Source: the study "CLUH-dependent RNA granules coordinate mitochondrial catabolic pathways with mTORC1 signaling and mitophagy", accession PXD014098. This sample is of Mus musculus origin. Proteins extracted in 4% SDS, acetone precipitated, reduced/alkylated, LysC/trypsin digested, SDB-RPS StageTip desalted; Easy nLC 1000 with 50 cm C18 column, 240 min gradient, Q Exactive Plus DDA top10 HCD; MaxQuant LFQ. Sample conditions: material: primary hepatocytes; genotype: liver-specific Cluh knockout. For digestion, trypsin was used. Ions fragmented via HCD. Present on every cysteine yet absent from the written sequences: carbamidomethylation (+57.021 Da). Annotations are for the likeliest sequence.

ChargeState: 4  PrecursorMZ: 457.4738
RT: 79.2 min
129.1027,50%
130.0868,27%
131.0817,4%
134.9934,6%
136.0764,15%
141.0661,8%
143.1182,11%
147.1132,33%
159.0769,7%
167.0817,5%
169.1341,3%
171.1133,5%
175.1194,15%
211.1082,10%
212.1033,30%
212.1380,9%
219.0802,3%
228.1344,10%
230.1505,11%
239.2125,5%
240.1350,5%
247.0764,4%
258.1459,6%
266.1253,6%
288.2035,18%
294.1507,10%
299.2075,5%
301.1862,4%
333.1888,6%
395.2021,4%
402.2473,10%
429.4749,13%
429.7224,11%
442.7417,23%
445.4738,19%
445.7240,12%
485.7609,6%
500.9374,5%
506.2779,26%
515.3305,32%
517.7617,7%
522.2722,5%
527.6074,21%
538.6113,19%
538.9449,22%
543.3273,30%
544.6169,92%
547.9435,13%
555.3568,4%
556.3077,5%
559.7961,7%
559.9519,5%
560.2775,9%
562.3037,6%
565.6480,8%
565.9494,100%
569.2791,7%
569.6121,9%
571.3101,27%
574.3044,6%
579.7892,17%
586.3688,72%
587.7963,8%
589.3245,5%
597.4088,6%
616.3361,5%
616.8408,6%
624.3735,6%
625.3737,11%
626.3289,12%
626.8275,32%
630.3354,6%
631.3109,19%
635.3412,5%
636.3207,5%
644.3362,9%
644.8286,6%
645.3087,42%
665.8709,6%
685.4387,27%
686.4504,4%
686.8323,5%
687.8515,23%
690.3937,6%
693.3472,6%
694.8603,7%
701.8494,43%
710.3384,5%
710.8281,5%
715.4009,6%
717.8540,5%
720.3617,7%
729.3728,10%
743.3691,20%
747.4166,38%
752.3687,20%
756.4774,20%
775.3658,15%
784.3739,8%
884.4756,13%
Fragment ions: 147.1132: y1 | 294.1507: y2 | 517.7617: y8++ | 574.3044: y9++ | 527.6074: y12+++ | 565.9494: y13+++ | 247.0764: b2 | 645.3087: b10++ | 710.8281: b11++ | 129.1027: y1-H2O | 130.0868: y1-NH3 | 230.1505: y2-CH4SO | 485.7609: y8-CH4SO++ | 775.3658: b6-H2O | 219.0802: a2 | 136.0764: Imm-Y
Peptide call: MDNYRIPRENMLM[Oxidation]K 0.85; MDNYRIPRENM[Oxidation]LMK 0.10
Modifications: oxidation on M13 | Elemental formula: C76H127N23O23S3 | Precursor error: +1.3 ppm | Explained intensity: 24% | Cleavages seen: 8 of 13 | Precursor neutral mass: 1825.866 Da | Order not shown by the fragments: N3-R5, P7-N10
Probably co-isolated: GTAVALNIR (2+, m/z 457.77): 159.0769: b2 | 175.1194: y1 | 288.2035: y2 | 402.2473: y3 | 515.3305: y4 | 586.3688: y5 | 685.4387: y6 | 756.4774: y7